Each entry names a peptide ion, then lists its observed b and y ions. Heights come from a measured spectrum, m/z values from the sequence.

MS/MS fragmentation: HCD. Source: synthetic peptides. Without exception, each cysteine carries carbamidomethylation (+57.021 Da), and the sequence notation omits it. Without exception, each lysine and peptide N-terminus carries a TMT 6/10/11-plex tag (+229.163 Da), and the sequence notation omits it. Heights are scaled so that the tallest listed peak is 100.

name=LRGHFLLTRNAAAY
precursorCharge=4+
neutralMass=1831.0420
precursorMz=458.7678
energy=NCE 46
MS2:
peak(182.081, 100) = y1;
peak(250.181, 12) = b2++;
peak(253.118, 8) = y2;
peak(278.692, 5) = b3++;
peak(343.254, 16) = b1;
peak(347.222, 23) = b4++;
peak(420.756, 37) = b5++;
peak(441.945, 30) = b9+++;
peak(477.298, 61) = b6++;
peak(479.960, 27) = b10+++;
peak(499.355, 7) = b2;
peak(503.639, 8) = b11+++;
peak(533.840, 35) = b7++;
peak(584.364, 14) = b8++;
peak(693.436, 6) = b4;
peak(719.436, 5) = b10++;
peak(840.504, 3) = b5
END

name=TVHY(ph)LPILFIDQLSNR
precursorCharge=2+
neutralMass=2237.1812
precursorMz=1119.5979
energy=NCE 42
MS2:
peak(175.119, 26) = y1;
peak(289.162, 8) = y2;
peak(331.218, 96) = b1;
peak(376.194, 15) = y3;
peak(430.286, 77) = b2;
peak(489.278, 12) = y4;
peak(553.304, 8) = y9++;
peak(567.345, 79) = b3;
peak(617.337, 100) = y5;
peak(623.844, 3) = b8++;
peak(732.363, 10) = y6;
peak(810.375, 31) = b4;
peak(845.448, 6) = y7;
peak(923.459, 18) = b5;
peak(992.516, 9) = y8;
peak(1020.512, 3) = b6;
peak(1105.600, 11) = y9;
peak(1133.596, 5) = b7;
peak(1218.684, 3) = y10;
peak(1246.680, 2) = b8;
peak(1315.737, 37) = y11;
peak(1428.821, 10) = y12;
peak(1671.851, 1) = y13
END

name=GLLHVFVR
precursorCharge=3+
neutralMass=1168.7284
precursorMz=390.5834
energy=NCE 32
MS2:
peak(175.119, 23) = y1;
peak(274.187, 7) = y2;
peak(287.192, 13) = b1;
peak(325.713, 21) = b4++;
peak(329.195, 15) = y5++;
peak(375.247, 3) = b5++;
peak(385.737, 1) = y6++;
peak(400.276, 62) = b2;
peak(421.256, 53) = y3;
peak(513.360, 100) = b3;
peak(520.324, 61) = y4;
peak(650.419, 7) = b4;
peak(657.383, 10) = y5
END

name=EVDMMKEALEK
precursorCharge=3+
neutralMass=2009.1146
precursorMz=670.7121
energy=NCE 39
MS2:
peak(359.213, 65) = b1;
peak(376.276, 66) = y1;
peak(458.281, 20) = b2;
peak(505.318, 36) = y2;
peak(573.308, 100) = b3;
peak(588.374, 15) = y6++;
peak(596.827, 21) = b6++;
peak(618.402, 29) = y3;
peak(653.894, 10) = y7++;
peak(661.348, 47) = b7++;
peak(689.440, 43) = y4;
peak(696.867, 31) = b8++;
peak(704.349, 24) = b4;
peak(719.414, 52) = y8++;
peak(753.409, 15) = b9++;
peak(776.928, 13) = y9++;
peak(817.930, 21) = b10++;
peak(818.482, 27) = y5;
peak(826.462, 21) = y10++;
peak(835.389, 15) = b5;
peak(1321.690, 4) = b7
END